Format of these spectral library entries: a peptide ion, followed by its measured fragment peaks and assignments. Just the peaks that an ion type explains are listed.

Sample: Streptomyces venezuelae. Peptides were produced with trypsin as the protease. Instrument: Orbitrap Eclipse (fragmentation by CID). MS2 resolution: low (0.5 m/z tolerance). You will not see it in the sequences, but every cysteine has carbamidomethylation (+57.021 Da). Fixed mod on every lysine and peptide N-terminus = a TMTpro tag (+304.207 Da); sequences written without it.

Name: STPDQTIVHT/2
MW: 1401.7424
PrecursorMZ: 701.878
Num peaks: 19
239.1 7 y2-H2O
257.1 15 y2
338.3 5 y3-H2O
356.2 7 y3
392.3 2 b1
469.4 2 y4
475.3 2 b2-H2O
493.4 7 b2
642.4 70 b9^2
692.9 100 precursor-H2O^2
705.5 5 b4
833.5 3 b5
910.5 3 y8
916.6 5 b6-H2O
934.5 8 b6
1029.7 4 b7-H2O
1047.7 33 b7
1146.7 87 b8
1147.7 3 b8 M+1
ID confidence: near certain

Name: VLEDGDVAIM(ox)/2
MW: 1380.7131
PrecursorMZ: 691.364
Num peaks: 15
279.2 29 y2
350.1 26 y3
404.3 4 b1
449.2 5 y4
646.4 6 b3
682.4 26 precursor-H2O^2
736.4 3 y7
933.6 10 b6
978.5 5 y9
1032.7 80 b7
1103.7 95 b8
1104.7 3 b8 M+1
1198.8 5 b9-H2O
1216.8 100 b9
1217.8 3 b9 M+1
ID confidence: near certain

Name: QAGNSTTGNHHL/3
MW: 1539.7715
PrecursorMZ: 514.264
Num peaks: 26
339.7 6 y6^2
390.3 7 y7^2
406.3 2 y3
423.3 15 b6-H2O^2
432.3 2 b6^2
470.6 10 b11^3
473.9 15 b7-H2O^2
490.8 7 y9^2
502.4 100 b8-H2O^2 or y4-H2O
504.4 6 b2
505.3 3 b2 M+1
508.5 35 precursor-H2O^3
560.3 2 y5-NH3
561.4 8 b3
577.4 18 y5
578.4 2 y5 M+1
675.5 13 b4
678.4 26 y6
679.4 4 y6 M+1
705.5 9 b11^2
744.5 3 b5-H2O
762.5 6 b5
779.5 13 y7
863.5 3 b6
866.5 5 y8
867.5 2 y8 M+1
ID confidence: near certain